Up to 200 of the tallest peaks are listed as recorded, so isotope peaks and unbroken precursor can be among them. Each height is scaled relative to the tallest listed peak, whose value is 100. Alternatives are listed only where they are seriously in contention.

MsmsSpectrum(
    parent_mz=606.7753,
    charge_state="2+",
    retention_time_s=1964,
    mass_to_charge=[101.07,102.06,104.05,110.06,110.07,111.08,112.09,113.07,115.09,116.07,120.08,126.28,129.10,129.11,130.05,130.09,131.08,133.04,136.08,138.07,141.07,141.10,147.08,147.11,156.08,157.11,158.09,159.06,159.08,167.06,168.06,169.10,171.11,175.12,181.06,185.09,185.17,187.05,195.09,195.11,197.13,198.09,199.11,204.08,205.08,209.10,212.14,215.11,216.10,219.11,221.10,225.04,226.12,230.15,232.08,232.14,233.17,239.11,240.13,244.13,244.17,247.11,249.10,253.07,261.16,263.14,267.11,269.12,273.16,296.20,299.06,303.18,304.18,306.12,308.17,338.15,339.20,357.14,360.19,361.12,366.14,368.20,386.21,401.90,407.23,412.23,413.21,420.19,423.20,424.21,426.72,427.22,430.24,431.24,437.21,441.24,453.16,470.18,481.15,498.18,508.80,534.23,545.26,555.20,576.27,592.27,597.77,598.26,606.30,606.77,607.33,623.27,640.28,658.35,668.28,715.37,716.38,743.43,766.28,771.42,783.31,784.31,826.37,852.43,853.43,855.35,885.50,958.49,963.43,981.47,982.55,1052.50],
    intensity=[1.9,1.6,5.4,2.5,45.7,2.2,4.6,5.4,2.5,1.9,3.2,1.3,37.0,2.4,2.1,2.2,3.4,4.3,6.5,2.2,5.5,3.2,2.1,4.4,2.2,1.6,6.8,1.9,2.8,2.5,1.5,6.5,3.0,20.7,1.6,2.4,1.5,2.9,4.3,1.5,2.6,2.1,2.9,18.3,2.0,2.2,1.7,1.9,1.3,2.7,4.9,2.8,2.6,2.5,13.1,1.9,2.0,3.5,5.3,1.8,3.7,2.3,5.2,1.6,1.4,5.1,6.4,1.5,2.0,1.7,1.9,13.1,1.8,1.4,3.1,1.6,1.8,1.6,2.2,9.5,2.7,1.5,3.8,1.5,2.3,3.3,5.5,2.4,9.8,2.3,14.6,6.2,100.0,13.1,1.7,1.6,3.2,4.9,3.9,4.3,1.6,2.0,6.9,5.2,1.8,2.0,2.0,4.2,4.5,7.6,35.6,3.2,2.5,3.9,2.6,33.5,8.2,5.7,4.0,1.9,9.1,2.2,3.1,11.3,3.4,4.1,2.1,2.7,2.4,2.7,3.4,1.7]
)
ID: C(cam)AEHGIDPTGR
Certainty: confident
Alternatives: none found
Mods: carbamidomethylation on C1 | Elemental formula: C48H77N17O18S | Monoisotopic mass: 1211.5353 Da | Error: +0.6 ppm | Precursor neutral mass: 1211.536 Da | Peptide ends: one end was not made by the enzyme | Stretches of unproven order: P8-T9
Peaks accounted for: 175.12 -> y1; 232.14 -> y2; 430.24 -> y4; 545.26 -> y5; 658.35 -> y6; 715.37 -> y7; 852.43 -> y8; 426.72 -> y8^2; 981.47 -> y9; 1052.50 -> y10; 232.08 -> b2; 361.12 -> b3; 498.18 -> b4; 555.20 -> b5; 668.28 -> b6; 783.31 -> b7; 157.11 -> y1-H2O; 158.09 -> y1-NH3; 215.11 -> y2-NH3; 412.23 -> y4-H2O; 413.21 -> y4-NH3; 133.04 -> a1; 204.08 -> a2; 470.18 -> a4; 640.28 -> a6; 597.77 -> p-H2O^2; 598.26 -> p-NH3^2; 131.08 -> int TG-CO; 141.07 -> int TG-H2O; 159.08 -> int TG; 171.11 -> int GI; 195.09 -> int HG; 199.11 -> int PT; 239.11 -> int EH-CO; 249.10 -> int EH-H2O; 267.11 -> int EH; 308.17 -> int HGI; 338.15 -> int AEH; 423.20 -> int HGID; 427.22 -> int IDPT; 437.21 -> int EHGI; 102.06 -> immonium E; 110.07 -> immonium H; 112.09 -> immonium R-NH3; 129.11 -> immonium R; 111.08 -> immonium H 13C; 205.08 -> a2 13C; 431.24 -> y4 13C; 716.38 -> y7 13C; 784.31 -> b7 13C; 853.43 -> y8 13C

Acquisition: The sample comes from Arabidopsis thaliana. Digested with trypsin. Note that the data were acquired on Q Exactive Plus with HCD fragmentation.